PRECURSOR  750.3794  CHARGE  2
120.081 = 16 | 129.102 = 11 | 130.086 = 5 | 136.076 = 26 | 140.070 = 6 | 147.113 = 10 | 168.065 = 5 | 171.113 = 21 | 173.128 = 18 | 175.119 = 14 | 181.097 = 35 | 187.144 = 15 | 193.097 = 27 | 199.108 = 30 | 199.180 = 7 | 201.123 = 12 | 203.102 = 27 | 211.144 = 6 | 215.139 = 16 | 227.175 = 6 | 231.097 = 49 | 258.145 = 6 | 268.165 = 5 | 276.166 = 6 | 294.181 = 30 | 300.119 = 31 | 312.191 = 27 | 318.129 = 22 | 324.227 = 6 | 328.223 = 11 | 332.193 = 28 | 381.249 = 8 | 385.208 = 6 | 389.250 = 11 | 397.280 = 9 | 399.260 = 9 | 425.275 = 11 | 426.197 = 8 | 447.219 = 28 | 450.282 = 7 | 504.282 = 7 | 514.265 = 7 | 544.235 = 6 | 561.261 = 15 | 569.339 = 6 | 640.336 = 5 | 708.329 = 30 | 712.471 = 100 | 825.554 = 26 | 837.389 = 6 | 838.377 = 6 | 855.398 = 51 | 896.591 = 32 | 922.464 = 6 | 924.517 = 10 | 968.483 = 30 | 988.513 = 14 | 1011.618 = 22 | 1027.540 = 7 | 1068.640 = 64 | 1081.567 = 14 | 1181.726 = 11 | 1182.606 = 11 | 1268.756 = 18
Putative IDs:
  GYPTLLFFNN(+0.98)GQK [99%]
Monoisotopic mass: 1498.7456 Da; Matched intensity: 36%; Cleavages seen: 10 of 12; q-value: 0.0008; Source protein: protein disulfide-isomerase (txndc5, A0A8C4GKD9); Residues: 269-281; Observed mass: 1498.744 Da; Order not shown by the fragments: G1-Y2, G11-Q12
Annotated peaks: 147.113 is y_1 +K | 332.193 is y_3 +GQ | 447.219 is y_4 +N(+0.98) | 561.261 is y_5 +N | 708.329 is y_6 +F | 855.398 is y_7 +F | 968.483 is y_8 +L | 1081.567 is y_9 +L | 1182.606 is y_10 +T | 640.336 is y_11++ +P | 129.102 is y_1-H2O | 130.086 is y_1-NH3 | 258.145 is y_2-NH3 | 544.235 is y_5-NH3 | 838.377 is y_7-NH3 | 514.265 is b_5-H2O | 193.097 is a_2 | 294.181 is int. PTL-H2O | 312.191 is int. PTL | 328.223 is int. TLL | 425.275 is int. PTLL | 120.081 is imm F | 136.076 is imm Y

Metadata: The sample was obtained from Dicentrarchus labrax. Conditions of this sample: material: liver; time: 85 days of feeding. The protease here was trypsin. The experiment used Q Exactive as its mass spectrometer.